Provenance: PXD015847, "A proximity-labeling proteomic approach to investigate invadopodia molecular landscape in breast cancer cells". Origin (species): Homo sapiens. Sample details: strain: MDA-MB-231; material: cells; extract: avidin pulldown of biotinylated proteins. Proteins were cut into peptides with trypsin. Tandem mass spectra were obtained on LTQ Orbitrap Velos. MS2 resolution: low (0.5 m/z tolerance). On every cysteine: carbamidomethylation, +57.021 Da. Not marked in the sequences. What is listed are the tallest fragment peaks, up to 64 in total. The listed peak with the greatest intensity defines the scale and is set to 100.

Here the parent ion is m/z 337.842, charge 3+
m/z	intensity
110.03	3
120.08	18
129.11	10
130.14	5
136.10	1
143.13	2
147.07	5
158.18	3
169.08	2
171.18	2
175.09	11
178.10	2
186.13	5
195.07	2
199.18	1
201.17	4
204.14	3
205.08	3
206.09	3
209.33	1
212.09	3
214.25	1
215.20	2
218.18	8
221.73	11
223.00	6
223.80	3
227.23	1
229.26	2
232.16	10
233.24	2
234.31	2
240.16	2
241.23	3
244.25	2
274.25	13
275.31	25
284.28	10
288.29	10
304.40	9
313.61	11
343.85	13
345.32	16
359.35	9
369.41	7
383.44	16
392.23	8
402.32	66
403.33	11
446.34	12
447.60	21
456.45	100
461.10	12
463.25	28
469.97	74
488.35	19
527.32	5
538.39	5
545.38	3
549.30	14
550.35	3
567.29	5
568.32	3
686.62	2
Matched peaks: 147.07 is y1, 402.32 is y3, 549.30 is y4, 275.31 is y4^2, 359.35 is y6^2, 392.23 is b3, 463.25 is b4, 232.16 is b4^2, 129.11 is y1-H2O, 229.26 is y2-NH3, 120.08 is immonium F, 403.33 is y3+i, 550.35 is y4+i
Candidates, best first: {"M(ox)FPAM(ox)RVK": 0.95}
Formula: C44H74N12O11S2
Monoisotopic mass: 1010.5041 Da
Intensity explained: 31%
Cleavages seen: 5 of 7
Precursor neutral mass: 1010.504 Da
Order not shown by the fragments: M1-F2, R6-V7